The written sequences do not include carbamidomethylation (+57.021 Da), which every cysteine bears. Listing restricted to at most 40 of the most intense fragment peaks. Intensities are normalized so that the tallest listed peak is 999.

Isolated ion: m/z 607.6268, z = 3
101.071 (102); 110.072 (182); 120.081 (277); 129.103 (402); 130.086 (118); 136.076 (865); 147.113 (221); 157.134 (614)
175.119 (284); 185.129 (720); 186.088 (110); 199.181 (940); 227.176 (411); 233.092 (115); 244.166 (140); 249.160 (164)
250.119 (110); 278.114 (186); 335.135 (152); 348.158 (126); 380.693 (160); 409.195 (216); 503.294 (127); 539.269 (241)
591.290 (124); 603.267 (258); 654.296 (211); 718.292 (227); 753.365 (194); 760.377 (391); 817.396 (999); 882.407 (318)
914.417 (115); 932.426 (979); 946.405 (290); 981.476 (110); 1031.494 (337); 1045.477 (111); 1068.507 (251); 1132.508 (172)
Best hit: ILYNGQSVEVDGHSM(ox)R, fairly confident, 90%
Mass error: +3.4 ppm; Bonds covered: 7 of 15; Protein: Receptor-type tyrosine-protein phosphatase F (PTPRF, P10586); Location: 1046-1061; Stretches of unproven order: Y3-Q6, E9-V10, G12-M15
Annotation: y1 at 175.119, y5 at 603.267, y6 at 718.292, y8 at 946.405, y9 at 1045.477, y10 at 1132.508, b2 at 227.176, y5-CH4SO at 539.269, y6-CH4SO at 654.296, y7-CH4SO at 753.365, y8-CH4SO at 882.407, y9-CH4SO at 981.476, y10-CH4SO at 1068.507, a2 at 199.181, internal YNG at 335.135, imm Q at 101.071, imm H at 110.072, imm Y at 136.076

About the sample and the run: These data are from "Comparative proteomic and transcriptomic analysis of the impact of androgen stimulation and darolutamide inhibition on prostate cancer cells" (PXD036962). Material from Homo sapiens was analysed. Recorded for this sample: strain: VCaP; material: prostate cancer cell line. Digestion of the proteins employed trypsin. Instrument: Q Exactive Plus (fragmentation by HCD).